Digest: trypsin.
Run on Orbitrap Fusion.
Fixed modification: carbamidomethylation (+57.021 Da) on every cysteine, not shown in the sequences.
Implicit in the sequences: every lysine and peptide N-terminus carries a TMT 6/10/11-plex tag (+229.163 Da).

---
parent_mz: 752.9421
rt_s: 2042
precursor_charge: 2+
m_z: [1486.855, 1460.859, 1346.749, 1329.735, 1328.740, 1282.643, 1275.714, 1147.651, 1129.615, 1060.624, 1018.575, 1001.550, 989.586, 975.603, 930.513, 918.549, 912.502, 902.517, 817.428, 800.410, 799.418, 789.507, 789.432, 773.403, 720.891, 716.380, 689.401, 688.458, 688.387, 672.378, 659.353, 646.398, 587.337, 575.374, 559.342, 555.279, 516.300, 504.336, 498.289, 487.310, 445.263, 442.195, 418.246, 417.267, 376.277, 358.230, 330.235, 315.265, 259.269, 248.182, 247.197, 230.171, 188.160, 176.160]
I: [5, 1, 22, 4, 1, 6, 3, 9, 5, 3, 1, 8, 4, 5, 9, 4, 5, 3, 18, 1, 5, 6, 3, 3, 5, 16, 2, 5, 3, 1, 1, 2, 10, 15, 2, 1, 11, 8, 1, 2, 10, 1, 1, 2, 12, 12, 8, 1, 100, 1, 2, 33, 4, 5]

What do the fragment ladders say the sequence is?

A precursor at m/z 752.9421 with charge 2+ means a neutral mass of 1503.870 Da.

y series (read from the C-terminus; start 19.018, water plus a proton):
y1 376.277: +357.259 = K(+229.16)
y2 504.336: +128.059 = Q
y3 575.374: +71.038 = A
y4 688.458: +113.084 = L/I
y5 789.507: +101.049 = T
y6 918.549: +129.042 = E
y7 989.586: +71.037 = A
y8 1060.624: +71.038 = A
y9 1147.651: +87.027 = S
Last y ion to whole peptide (MH+): 357.23 = Q with the terminal +229.16

From a start of one proton (1.007), the b ions read from the N-terminal end:
b1 358.230: +357.223 = Q with the terminal +229.16
b2 445.263: +87.033 = S
b3 516.300: +71.037 = A
b4 587.337: +71.037 = A
b5 716.380: +129.043 = E
b6 817.428: +101.048 = T
b7 930.513: +113.085 = L/I
b8 1001.550: +71.037 = A
b9 1129.615: +128.065 = Q
Beyond the last b ion, up to the whole peptide (MH+, less water): 357.25 = K(+229.16)

The matched peptide reads QSAAETIAQK and has a calculated mass of 1503.866 Da. The steps do not tell L from I, so the letters chosen there are not shown by the ladders.

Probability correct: 99%
Peaks accounted for: 230.171 cleaved tag; 330.235 a1; 358.230 b1; 376.277 y1; 417.267 a2; 445.263 b2; 487.310 y2-NH3; 498.289 b3-H2O; 504.336 y2; 516.300 b3; 559.342 a4; 575.374 y3; 587.337 b4; 688.387 a5; 688.458 y4; 716.380 b5; 789.432 a6; 789.507 y5; 799.418 b6-H2O; 817.428 b6; 902.517 a7; 912.502 b7-H2O; 918.549 y6; 930.513 b7; 989.586 y7; 1001.550 b8; 1060.624 y8; 1129.615 b9; 1147.651 y9